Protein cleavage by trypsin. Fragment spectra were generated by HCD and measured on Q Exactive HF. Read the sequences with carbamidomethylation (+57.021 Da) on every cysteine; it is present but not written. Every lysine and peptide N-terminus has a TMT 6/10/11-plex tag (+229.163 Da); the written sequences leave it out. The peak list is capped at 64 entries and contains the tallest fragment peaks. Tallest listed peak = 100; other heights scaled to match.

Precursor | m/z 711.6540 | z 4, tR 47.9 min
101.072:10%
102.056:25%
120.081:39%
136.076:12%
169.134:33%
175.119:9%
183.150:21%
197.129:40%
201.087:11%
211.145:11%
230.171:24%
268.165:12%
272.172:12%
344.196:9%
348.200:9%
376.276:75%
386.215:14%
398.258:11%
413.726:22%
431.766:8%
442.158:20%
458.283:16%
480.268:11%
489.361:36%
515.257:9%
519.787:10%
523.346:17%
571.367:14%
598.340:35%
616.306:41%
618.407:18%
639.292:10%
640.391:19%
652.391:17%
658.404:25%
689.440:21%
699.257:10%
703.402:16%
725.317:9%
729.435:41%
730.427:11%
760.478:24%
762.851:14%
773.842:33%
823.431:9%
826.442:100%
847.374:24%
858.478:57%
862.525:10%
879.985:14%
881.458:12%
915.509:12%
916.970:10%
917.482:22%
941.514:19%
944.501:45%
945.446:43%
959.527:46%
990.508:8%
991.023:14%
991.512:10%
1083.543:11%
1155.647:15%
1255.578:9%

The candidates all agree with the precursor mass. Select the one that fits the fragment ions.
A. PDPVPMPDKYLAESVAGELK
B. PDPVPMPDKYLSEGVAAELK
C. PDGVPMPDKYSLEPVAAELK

PDGVPMPDKYSLEPVAAELK, candidate C. Number of matched b and y ions: 3 for A, 5 for B and 10 for C.

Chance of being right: 0.99
Assignments: 826.442 = b_6, 376.276 = y_1, 944.501 = b_13²⁺, 489.361 = y_2, 598.340 = b_4, 102.056 = imm E, 760.478 = y_5, 230.171 = cleaved tag, 689.440 = y_4, 618.407 = y_3, 879.985 = b_12²⁺, 268.165 = int. PVA, 136.076 = imm Y, 823.431 = b_11²⁺